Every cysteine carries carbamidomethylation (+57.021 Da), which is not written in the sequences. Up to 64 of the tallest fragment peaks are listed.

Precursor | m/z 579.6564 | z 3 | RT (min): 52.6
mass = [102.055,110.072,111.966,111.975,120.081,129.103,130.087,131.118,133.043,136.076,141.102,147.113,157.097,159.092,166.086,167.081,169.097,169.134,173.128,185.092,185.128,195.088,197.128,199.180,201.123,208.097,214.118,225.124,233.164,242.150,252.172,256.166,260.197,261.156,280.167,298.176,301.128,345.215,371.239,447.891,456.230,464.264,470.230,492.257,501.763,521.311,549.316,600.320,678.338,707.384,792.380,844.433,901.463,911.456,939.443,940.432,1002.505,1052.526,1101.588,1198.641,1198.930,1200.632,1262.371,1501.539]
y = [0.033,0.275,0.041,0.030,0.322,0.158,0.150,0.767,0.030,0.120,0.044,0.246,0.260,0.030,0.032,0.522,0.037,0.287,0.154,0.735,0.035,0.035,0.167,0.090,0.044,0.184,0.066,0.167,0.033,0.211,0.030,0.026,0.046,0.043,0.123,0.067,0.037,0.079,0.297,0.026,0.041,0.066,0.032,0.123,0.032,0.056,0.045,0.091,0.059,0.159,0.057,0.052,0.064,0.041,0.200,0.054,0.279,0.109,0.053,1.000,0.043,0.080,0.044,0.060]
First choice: LQPSIPVTGHWNFIK
Estimated confidence: 0.99
Modifications: none
Calculated mass: 1735.9410 Da
Explained intensity: 43%
Backbone bonds with an ion: 10 of 14
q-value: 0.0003
Observed mass: 1735.947 Da
Order not shown by the fragments: L1-Q2, P3-I5, N12-F13
Fragment annotation:
m/z 110.072: imm H
m/z 120.081: imm F
m/z 129.103: y1-H2O
m/z 130.087: y1-NH3
m/z 147.113: y1
m/z 159.092: imm W
m/z 225.124: b2-NH3
m/z 242.150: b2
m/z 260.197: y2
m/z 261.156: y4^2+
m/z 280.167: int PSI-H2O
m/z 298.176: int PSI
m/z 492.257: int PVTGH
m/z 501.763: y8^2+
m/z 521.311: y4
m/z 600.320: b11-NH3^2+
m/z 678.338: int PVTGHW
m/z 707.384: y5
m/z 844.433: y6
m/z 901.463: y7
m/z 1002.505: y8
m/z 1101.588: y9
m/z 1198.641: y10

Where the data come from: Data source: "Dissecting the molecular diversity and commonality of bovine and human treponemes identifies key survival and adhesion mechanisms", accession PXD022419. Sample conditions: organism: Treponema pedis; material: cell pellet. Protein cleavage by trypsin. The data come from Q Exactive.